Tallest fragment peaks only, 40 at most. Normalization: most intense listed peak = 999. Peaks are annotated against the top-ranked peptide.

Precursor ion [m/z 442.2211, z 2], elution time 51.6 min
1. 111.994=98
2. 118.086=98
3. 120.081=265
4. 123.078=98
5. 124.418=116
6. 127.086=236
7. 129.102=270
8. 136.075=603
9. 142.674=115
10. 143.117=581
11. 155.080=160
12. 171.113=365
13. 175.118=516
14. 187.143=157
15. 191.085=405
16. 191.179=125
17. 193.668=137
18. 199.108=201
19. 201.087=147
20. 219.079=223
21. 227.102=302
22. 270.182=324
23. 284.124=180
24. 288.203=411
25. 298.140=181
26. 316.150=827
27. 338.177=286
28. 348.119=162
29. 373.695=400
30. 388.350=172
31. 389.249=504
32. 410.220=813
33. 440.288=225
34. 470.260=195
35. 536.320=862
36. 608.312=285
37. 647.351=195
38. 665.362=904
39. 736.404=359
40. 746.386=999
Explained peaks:
- 120.081: Imm-F
- 155.080: b2-CH4SO
- 175.118: y1
- 191.085: a2
- 219.079: b2
- 284.124: b3-CH4SO
- 288.203: y2
- 348.119: b3
- 389.249: y3
- 410.220: precursor-CH4SO 2+
- 536.320: y4
- 647.351: y5-H2O
- 665.362: y5
- 736.404: y6
Hits:
  M[Oxidation]AEFTIR | high
Mods: oxidation on M1
Theoretical neutral mass: 882.4269 Da
Precursor error: +0.8 ppm
Intensity explained: 44%
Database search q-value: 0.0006
Residues whose order the peaks leave open: none

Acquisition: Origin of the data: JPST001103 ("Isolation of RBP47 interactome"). Source organism: Arabidopsis thaliana. The proteins had been digested by trypsin. Spectra from LTQ Orbitrap.